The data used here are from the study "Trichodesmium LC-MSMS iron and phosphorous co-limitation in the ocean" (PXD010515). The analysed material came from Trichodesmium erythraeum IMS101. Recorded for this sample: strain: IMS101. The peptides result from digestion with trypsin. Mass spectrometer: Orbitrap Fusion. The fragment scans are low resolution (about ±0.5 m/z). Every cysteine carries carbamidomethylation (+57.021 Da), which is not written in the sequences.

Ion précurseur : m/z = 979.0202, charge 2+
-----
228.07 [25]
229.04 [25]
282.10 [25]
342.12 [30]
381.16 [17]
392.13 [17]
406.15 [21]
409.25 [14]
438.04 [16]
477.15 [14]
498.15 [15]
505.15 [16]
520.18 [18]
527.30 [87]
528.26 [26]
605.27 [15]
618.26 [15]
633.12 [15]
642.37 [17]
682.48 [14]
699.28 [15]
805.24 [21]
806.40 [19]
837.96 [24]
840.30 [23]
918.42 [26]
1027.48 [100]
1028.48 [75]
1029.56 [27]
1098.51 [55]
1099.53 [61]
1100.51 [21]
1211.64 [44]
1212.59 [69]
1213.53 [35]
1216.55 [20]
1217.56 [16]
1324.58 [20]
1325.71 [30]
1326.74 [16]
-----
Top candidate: INNYQIIAPTTWNVGPR, 0.90
Modifications: none; Formula: C89H137N25O25; Error: +2.1 ppm; Bond coverage: 7 of 16; Taxon: Trichodesmium erythraeum; Measured neutral mass: 1956.026 Da; Order not shown by the fragments: I1-N2, P9-R17
Explained peaks: 228.07 -> b2, 342.12 -> b3, 477.15 -> a4, 505.15 -> b4, 605.27 -> a5, 633.12 -> b5, 1027.48 -> y9, 1028.48 -> y9 M+1, 1098.51 -> y10, 1211.64 -> y11, 1212.59 -> b11-NH3, 1213.53 -> b11-NH3 M+1, 1324.58 -> y12